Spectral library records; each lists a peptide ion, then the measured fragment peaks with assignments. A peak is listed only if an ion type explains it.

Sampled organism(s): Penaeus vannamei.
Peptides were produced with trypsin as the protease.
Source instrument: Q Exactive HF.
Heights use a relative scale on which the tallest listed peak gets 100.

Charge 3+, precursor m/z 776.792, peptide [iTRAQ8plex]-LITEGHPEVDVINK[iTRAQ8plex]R
418.293[100] "b1"
110.071[97] "immonium H"
687.406[81] "y9^2+"
175.119[56] "y1"
1373.799[48] "y9"
531.377[34] "b2"
818.492[32] "b5"
956.539[31] "y14^2+ M+1"
467.310[28] "y5^2+"
955.560[22] "b6"
956.032[22] "y14^2+"
784.440[20] "y11^2+"
899.490[19] "y13^2+"
698.377[19] "b10^2+"
933.619[17] "y5"
591.324[16] "b8^2+"
478.279[16] "b6^2+"
Confidence in the match: near certain, 99%

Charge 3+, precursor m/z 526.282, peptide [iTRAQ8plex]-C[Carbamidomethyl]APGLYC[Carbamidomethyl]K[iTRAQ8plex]
136.075[100] "immonium Y"
451.314[75] "y1"
690.349[39] "b4"
611.345[30] "y2"
536.276[28] "b2"
803.437[23] "b5"
465.238[17] "b1"
133.043[14] "immonium C(cam)"
775.436[11] "a5"
633.327[11] "b3"
Confidence in the match: near certain, 99%

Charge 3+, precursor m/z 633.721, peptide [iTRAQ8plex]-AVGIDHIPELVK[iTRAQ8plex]
110.071[100] "immonium H"
760.449[74] "b5"
449.257[58] "b6^2+"
451.315[46] "y1"
889.563[41] "y5"
897.508[23] "b6"
227.102[19] "int. PE"
376.246[17] "b1"
663.468[15] "y3"
340.187[14] "int. IPE"
550.384[14] "y2"
305.209[14] "tag ion"
475.316[13] "b2"
445.284[11] "y5^2+"
532.339[11] "b3"
645.421[10] "b4"
199.107[8] "int. PE-28"
869.511[6] "a6"
505.800[5] "b7^2+"
792.513[5] "y4"
157.097[5] "int. VG"
Confidence in the match: near certain, 99%

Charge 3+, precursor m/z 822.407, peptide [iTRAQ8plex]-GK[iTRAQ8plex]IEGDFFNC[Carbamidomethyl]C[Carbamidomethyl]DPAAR
414.246[100] "y4"
175.119[35] "y1"
604.856[29] "b6^2+"
1026.493[10] "b12^2+"
397.769[10] "b2^2+"
518.834[8] "b4^2+"
362.230[7] "b1"
1257.512[7] "y10"
678.392[7] "b7^2+"
963.377[6] "y8"
454.311[6] "b3^2+"
808.946[5] "b9^2+"
816.736[5] "parent-17^3+"
397.217[5] "y4-17"
849.323[5] "y7"
Confidence in the match: near certain, 99%

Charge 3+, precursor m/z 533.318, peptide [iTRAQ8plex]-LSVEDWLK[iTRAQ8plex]
451.314[100] "y1"
159.091[88] "immonium W"
848.463[54] "b5"
418.293[35] "b1"
564.399[30] "y2"
505.326[20] "b2"
487.315[16] "b2-18"
604.393[13] "b3"
733.435[12] "b4"
586.385[6] "b3-18"
102.055[6] "immonium E"
1034.536[6] "b6"
390.301[5] "a1"
750.475[4] "y3"
282.702[4] "y2^2+"
Confidence in the match: near certain, 99%